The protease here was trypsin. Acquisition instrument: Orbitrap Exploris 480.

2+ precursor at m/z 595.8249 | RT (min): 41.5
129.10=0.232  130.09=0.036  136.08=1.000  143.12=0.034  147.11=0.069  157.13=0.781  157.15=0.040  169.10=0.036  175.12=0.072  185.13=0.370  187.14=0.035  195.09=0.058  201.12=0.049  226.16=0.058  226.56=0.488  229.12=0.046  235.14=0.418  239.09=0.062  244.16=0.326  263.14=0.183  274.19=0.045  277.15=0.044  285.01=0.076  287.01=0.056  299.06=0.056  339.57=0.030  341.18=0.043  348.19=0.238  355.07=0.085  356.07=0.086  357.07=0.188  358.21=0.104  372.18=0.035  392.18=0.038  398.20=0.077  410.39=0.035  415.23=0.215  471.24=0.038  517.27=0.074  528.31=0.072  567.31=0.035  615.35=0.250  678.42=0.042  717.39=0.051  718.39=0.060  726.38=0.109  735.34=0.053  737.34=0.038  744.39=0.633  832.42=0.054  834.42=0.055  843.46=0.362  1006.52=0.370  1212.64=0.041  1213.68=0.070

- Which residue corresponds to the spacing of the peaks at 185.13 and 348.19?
  The spacing comes out at 163.06. That corresponds to tyrosine (Y), residue mass 163.06.

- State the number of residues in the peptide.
  The peptide is 11 residues long.

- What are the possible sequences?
  1) AIYVESIGNPK, secure

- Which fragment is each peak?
  y1+ at 147.11; y2+ at 244.16; y3+ at 358.21; y4+ at 415.23; y5+ at 528.31; y6+ at 615.35; y7+ at 744.39; y8+ at 843.46; y9+ at 1006.52; b2+ at 185.13; b3+ at 348.19; y1-H2O+ at 129.10; y1-NH3+ at 130.09; y2-H2O+ at 226.16; y3-NH3+ at 341.18; y4-NH3+ at 398.20; y7-H2O+ at 726.38; a2+ at 157.13; internal SI at 201.12; internal VE at 229.12; internal YV-CO at 235.14; internal YV at 263.14; internal IY at 277.15; internal SIGN at 372.18; immonium Y at 136.08